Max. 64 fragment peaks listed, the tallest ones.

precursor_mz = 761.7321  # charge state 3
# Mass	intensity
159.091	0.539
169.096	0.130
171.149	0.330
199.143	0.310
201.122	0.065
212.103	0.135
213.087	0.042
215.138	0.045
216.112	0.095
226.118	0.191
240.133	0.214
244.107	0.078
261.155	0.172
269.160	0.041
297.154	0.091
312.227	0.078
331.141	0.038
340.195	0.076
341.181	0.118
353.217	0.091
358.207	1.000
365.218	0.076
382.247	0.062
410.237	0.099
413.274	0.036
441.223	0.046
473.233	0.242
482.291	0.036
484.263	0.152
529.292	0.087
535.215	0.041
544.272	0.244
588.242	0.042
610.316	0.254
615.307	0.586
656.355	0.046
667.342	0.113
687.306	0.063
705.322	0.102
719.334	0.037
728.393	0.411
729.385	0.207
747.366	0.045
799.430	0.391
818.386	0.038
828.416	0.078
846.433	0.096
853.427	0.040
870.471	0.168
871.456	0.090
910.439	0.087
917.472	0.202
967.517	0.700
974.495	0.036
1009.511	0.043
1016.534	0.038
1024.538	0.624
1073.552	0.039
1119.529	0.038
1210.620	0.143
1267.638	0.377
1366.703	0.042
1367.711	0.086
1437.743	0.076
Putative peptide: VVITSSC[+57.0215]VAVGWGPAALAADPNK (confidence 0.99)
Modifications: carbamidomethylation on C7
Molecular formula: C101H163N27O31S
Monoisotopic mass: 2282.1729 Da
Precursor mass error: +0.7 ppm
Share of listed intensity explained: 81%
Bond coverage: 18 of 22
Protein: NAD-dependent epimerase/dehydratase domain-containing protein (MEDL_32712, A0A8S3SEA7)
Protein positions: 126-148
Neutral mass: 2282.174 Da
Assignments:
261.16 → y2+
358.21 → y3+
473.23 → y4+
544.27 → y5+
615.31 → y6+
728.39 → y7+
799.43 → y8+
870.47 → y9+
967.52 → y10+
484.26 → y10++
1024.54 → y11+
1210.62 → y12+
1267.64 → y13+
1366.70 → y14+
1437.74 → y15+
199.14 → b2+
312.23 → b3+
413.27 → b4+
747.37 → b7+
846.43 → b8+
917.47 → b9+
1016.53 → b10+
1073.55 → b11+
340.20 → y3-H2O+
341.18 → y3-NH3+
482.29 → b5-H2O+
171.15 → a2+
169.10 → internal-PA
212.10 → internal-PN
213.09 → internal-DP
215.14 → internal-IT
216.11 → internal-GW-CO
226.12 → internal-GPA
240.13 → internal-PAA
244.11 → internal-GW
297.15 → internal-GPAA
331.14 → internal-C[+57.0215]VA
353.22 → internal-PAAL
159.09 → imm(W)

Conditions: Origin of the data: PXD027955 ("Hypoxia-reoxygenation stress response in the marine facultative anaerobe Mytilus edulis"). The sample was prepared from Mytilus edulis. Protease for the digest: trypsin. Source instrument: Q Exactive.